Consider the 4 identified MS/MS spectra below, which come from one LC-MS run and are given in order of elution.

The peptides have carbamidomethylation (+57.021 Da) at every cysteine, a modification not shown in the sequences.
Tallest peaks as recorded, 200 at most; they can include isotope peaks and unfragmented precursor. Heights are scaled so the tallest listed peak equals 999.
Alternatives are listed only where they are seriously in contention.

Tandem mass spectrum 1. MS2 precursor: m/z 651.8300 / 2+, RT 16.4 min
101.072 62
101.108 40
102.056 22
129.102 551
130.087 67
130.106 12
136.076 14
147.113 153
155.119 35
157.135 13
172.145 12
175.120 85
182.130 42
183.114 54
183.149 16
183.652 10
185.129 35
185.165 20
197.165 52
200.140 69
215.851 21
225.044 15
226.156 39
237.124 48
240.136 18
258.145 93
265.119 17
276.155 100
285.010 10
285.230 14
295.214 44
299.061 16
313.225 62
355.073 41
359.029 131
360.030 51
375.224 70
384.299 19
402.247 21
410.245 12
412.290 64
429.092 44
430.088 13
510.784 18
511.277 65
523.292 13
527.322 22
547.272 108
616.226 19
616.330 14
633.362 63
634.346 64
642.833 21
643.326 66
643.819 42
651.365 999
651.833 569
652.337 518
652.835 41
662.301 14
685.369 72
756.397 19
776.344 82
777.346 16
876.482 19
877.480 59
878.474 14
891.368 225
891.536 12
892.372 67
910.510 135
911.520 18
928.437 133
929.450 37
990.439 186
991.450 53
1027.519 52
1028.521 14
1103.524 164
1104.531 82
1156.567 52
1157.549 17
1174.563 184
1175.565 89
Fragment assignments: a1 101.108 | imm(E) 102.056 | y1-H2O 129.102 | y1-NH3 130.087 | y1-H2O iso1 130.106 | y1 147.113 | int. AL-CO 157.135 | a2 172.145 | b2-H2O 182.130 | b2-NH3 183.114 | int. AL 185.129 | b2 200.140 | y2-H2O 258.145 | y2 276.155 | a3 285.230 | b3-H2O 295.214 | b3 313.225 | y3 375.224 | a4 384.299 | b4 412.290 | b5 527.322 | y5 547.272 | precursor-H2O^2 642.833 | precursor-NH3^2 643.326 | precursor^2 651.833 | precursor^2 iso1 652.337 | precursor^2 iso2 652.835 | y6 662.301 | b7 756.397 | y7 776.344 | y7 iso1 777.346 | y8 891.368 | y8 iso1 892.372 | b9 928.437 | y9 990.439 | y9 iso1 991.450 | b10 1027.519 | b10 iso1 1028.521 | y10 1103.524 | y10 iso1 1104.531 | y11 1174.563 | y11 iso1 1175.565
Best match: KALVDNDGDVEK
P(correct): 0.99
PTMs: none | Monoisotopic mass: 1301.6463 Da | Error: -0.7 ppm | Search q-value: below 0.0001 | Species: Frankia alni | Observed mass: 1301.645 Da | Residues whose order the peaks leave open: G8-D9

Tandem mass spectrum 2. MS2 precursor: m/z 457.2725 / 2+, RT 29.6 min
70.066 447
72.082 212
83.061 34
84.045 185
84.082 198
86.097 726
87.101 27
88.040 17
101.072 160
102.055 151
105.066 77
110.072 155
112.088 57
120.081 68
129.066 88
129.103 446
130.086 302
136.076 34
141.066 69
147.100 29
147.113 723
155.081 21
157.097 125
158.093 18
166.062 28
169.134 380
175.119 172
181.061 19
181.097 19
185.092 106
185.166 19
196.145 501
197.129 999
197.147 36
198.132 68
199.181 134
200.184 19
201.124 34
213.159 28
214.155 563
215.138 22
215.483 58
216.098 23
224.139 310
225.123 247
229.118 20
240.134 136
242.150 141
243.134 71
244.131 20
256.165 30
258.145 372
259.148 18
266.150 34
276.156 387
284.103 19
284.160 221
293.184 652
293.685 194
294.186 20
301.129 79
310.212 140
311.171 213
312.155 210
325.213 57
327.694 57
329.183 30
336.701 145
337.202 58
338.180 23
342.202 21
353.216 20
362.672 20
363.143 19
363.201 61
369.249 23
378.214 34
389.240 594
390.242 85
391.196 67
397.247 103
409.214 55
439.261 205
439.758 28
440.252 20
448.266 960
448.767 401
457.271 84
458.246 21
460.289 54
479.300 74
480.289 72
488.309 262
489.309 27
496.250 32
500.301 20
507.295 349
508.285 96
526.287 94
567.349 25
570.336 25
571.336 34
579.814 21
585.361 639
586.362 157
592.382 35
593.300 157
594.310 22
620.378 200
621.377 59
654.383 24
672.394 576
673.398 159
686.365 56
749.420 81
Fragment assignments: imm(P) 70.066 | imm(V) 72.082 | imm(E-H2O) 84.045 | imm(K-NH3) 84.082 | imm(L/I) 86.097 | imm(L/I) iso1 87.101 | a1 101.072 | imm(E) 102.055 | y1-H2O 129.103 | y1-NH3 130.086 | y1 147.113 | int. SP-CO 157.097 | int. PV-CO 169.134 | int. SP 185.092 | int. VL-CO 185.166 | int. PV 197.129 | int. PV iso1 198.132 | int. LS 201.124 | int. VL 213.159 | a2 214.155 | int. LE-CO 215.138 | b2-H2O 224.139 | b2-NH3 225.123 | b2 242.150 | int. LE 243.134 | y2-H2O 258.145 | y2-H2O iso1 259.148 | int. SPV-H2O 266.150 | y2 276.156 | int. SPV 284.160 | y5^2 293.184 | y5^2 iso1 293.685 | y5^2 iso2 294.186 | int. PVL 310.212 | b3-H2O 311.171 | b3-NH3 312.155 | y6-H2O^2 327.694 | b3 329.183 | y6^2 336.701 | y6^2 iso1 337.202 | int. VLE 342.202 | y3 389.240 | y3 iso1 390.242 | int. LSPV 397.247 | precursor-H2O^2 448.266 | precursor-H2O^2 iso1 448.767 | precursor^2 457.271 | y4 488.309 | y4 iso1 489.309 | b5-H2O 507.295 | y5-H2O 567.349 | y5 585.361 | y5 iso1 586.362 | b6-H2O 620.378 | b6-H2O iso1 621.377 | y6-H2O 654.383 | y6 672.394 | y6 iso1 673.398 | b7-H2O 749.420
Best match: QLSPVLEK
P(correct): 0.99
PTMs: none | Monoisotopic mass: 912.5280 Da | Error: +2.6 ppm | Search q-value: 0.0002 | Species: Frankia alni | Observed mass: 912.530 Da | Residues whose order the peaks leave open: Q1-L2

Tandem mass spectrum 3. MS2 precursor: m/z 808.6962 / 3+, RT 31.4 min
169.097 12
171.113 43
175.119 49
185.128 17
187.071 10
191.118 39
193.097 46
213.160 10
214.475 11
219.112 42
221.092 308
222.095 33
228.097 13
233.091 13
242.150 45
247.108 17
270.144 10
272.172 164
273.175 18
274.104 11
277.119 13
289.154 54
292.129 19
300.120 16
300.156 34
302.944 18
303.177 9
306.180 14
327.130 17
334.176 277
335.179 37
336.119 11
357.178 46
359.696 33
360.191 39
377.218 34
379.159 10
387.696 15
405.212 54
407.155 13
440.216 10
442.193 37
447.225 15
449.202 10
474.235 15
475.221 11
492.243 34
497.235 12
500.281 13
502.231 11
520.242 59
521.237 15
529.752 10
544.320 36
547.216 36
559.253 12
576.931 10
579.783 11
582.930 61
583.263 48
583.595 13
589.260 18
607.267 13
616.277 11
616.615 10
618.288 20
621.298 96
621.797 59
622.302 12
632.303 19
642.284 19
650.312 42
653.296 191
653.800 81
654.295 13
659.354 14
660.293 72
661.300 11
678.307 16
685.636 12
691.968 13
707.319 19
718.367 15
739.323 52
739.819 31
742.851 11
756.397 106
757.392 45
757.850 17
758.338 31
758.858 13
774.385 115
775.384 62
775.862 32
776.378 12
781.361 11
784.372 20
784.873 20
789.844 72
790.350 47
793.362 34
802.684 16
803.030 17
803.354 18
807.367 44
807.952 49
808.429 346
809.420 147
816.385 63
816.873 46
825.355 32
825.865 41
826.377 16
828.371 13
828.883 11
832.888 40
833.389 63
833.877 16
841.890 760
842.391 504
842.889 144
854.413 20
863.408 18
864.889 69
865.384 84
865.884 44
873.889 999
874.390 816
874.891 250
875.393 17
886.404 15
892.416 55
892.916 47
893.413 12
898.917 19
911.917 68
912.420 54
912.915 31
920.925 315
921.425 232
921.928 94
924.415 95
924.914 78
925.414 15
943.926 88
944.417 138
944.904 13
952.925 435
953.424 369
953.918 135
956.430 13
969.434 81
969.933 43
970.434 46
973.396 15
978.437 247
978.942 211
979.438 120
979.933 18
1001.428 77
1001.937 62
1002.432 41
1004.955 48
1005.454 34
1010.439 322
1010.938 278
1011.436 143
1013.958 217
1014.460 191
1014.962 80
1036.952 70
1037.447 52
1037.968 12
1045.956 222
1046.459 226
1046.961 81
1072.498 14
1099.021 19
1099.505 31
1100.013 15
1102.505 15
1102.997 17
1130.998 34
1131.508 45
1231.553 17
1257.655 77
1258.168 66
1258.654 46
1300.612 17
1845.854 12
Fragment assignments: int. PA 169.097 | int. GL 171.113 | int. LA 185.128 | int. AD 187.071 | a2 193.097 | b2 221.092 | b2 iso1 222.095 | int. GLA 242.150 | int. TPA 270.144 | int. DGT 274.104 | int. LAD 300.156 | a3 306.180 | b3 334.176 | b3 iso1 335.179 | int. GLAD 357.178 | a4 377.218 | y7^2 387.696 | b4 405.212 | int. PATGD 442.193 | a5 492.243 | b5-H2O 502.231 | b5 520.242 | b6-H2O 559.253 | y11^2 579.783 | y6 618.288 | y12-CH4SO^2 621.298 | y12-CH4SO^2 iso1 621.797 | y12-CH4SO^2 iso2 622.302 | a7 650.312 | y12^2 653.296 | y12^2 iso1 653.800 | b7-H2O 660.293 | b7-H2O iso1 661.300 | b7 678.307 | y14-CH4SO^2 707.319 | y14^2 739.323 | y14^2 iso1 739.819 | y15-CH4SO^2 757.850 | y7 774.385 | y7 iso1 775.384 | y15^2 789.844 | y15^2 iso1 790.350 | y16-CH4SO^2 793.362 | precursor-H2O^3 802.684 | precursor-NH3^3 803.030 | y16^2 825.355 | y17-CH4SO^2 841.890 | y17-CH4SO^2 iso1 842.391 | y17-CH4SO^2 iso2 842.889 | y17-H2O^2 864.889 | y17-NH3^2 865.384 | y17-NH3^2 iso1 865.884 | y17^2 873.889 | y17^2 iso1 874.390 | y17^2 iso2 874.891 | y17^2 iso3 875.393 | y18-CH4SO^2 892.416 | y18-CH4SO^2 iso1 892.916 | y18-CH4SO^2 iso2 893.413 | y19-CH4SO^2 920.925 | y19-CH4SO^2 iso1 921.425 | y19-CH4SO^2 iso2 921.928 | y18^2 924.415 | y18^2 iso1 924.914 | y18^2 iso2 925.414 | y19-H2O^2 943.926 | y19-NH3^2 944.417 | y19^2 952.925 | y19^2 iso1 953.424 | y19^2 iso2 953.918 | y9-NH3 969.434 | y9-NH3 iso1 970.434 | y20-H2O^2 1001.428 | y20-H2O^2 iso1 1001.937 | y20-H2O^2 iso2 1002.432 | y21-CH4SO^2 1013.958 | y21-CH4SO^2 iso1 1014.460 | y21-CH4SO^2 iso2 1014.962 | y21-H2O^2 1036.952 | y21-H2O^2 iso1 1037.447 | y21^2 1045.956 | y21^2 iso1 1046.459 | y21^2 iso2 1046.961 | y22^2 1102.505 | y22^2 iso1 1102.997 | y23^2 1130.998 | y23^2 iso1 1131.508
Best match: YGLADGTPATGDM[+15.9949]TAPDRGVGRDD
P(correct): 0.99
PTMs: oxidation on M13 | Monoisotopic mass: 2423.0659 Da | Error: +0.3 ppm | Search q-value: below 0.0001 | Species: Frankia alni | Observed mass: 2423.067 Da | Residues whose order the peaks leave open: G11-D12, T14-D17, G19-D24

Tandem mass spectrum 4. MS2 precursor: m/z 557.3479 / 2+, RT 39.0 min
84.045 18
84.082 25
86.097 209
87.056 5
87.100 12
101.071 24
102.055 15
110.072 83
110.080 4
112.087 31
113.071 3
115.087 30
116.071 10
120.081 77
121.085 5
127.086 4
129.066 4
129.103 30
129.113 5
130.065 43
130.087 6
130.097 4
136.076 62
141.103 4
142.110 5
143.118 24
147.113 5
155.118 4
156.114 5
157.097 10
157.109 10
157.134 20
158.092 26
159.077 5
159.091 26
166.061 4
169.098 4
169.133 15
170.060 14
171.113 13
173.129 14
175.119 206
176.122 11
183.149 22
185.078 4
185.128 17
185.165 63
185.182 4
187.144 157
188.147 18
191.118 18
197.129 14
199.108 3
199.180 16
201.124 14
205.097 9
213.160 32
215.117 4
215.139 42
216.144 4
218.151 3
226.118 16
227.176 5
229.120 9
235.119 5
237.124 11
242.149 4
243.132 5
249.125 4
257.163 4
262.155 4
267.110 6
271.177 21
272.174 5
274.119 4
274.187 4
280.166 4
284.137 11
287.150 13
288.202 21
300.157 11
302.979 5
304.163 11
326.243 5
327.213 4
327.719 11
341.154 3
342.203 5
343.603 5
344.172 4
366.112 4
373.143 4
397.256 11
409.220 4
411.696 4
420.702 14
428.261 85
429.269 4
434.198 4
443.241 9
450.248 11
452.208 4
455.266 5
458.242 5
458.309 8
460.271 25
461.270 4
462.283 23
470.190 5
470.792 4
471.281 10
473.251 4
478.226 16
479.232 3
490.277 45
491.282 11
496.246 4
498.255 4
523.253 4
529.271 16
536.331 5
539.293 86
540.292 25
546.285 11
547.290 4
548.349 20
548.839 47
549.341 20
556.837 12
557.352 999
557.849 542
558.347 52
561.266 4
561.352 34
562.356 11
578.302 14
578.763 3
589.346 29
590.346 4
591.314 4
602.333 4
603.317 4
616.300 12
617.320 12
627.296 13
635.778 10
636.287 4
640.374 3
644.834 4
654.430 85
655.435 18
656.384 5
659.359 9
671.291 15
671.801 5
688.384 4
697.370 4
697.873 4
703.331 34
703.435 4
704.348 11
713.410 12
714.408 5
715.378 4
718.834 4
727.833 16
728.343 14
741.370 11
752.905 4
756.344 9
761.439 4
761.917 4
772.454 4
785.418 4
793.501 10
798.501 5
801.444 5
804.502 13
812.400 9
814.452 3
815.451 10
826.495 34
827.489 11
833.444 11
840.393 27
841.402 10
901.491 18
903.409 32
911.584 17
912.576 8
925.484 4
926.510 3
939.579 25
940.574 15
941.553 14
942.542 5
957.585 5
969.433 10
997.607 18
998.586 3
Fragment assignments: imm(L/I) 86.097 | imm(L/I) iso1 87.100 | imm(R-NH3) 112.087 | imm(F) 120.081 | imm(F) iso1 121.085 | a2 129.103 | imm(R) 129.113 | b2 157.097 | y1-H2O 157.109 | y1-NH3 158.092 | y1 175.119 | y1 iso1 176.122 | y2-NH3 271.177 | y2 288.202 | b3 304.163 | y6^2 327.719 | y7-NH3^2 397.256 | b4-NH3 443.241 | y4 458.309 | b4 460.271 | b4 iso1 461.270 | y8-NH3^2 470.792 | precursor-NH3^2 548.839 | precursor-NH3^2 iso1 549.341 | precursor^2 557.352 | precursor^2 iso1 557.849 | precursor^2 iso2 558.347 | y6 654.430 | y6 iso1 655.435 | b6 656.384 | b7 713.410 | b7 iso1 714.408 | y7-NH3 793.501 | a8 798.501 | b8 826.495 | a9 911.584 | b9 939.579 | b9 iso1 940.574
Best match: VGFRPVGILR
P(correct): 0.99
PTMs: none | Monoisotopic mass: 1112.6818 Da | Error: -0.5 ppm | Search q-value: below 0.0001 | Species: Frankia alni | Observed mass: 1112.681 Da | Residues whose order the peaks leave open: V1-G2, P5-V6

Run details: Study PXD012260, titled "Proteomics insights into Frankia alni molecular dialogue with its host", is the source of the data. The sample under study is from Frankia alni ACN14a. Recorded for this sample: strain: ACN14a. The digest was prepared with trypsin. The spectra were recorded on Q Exactive.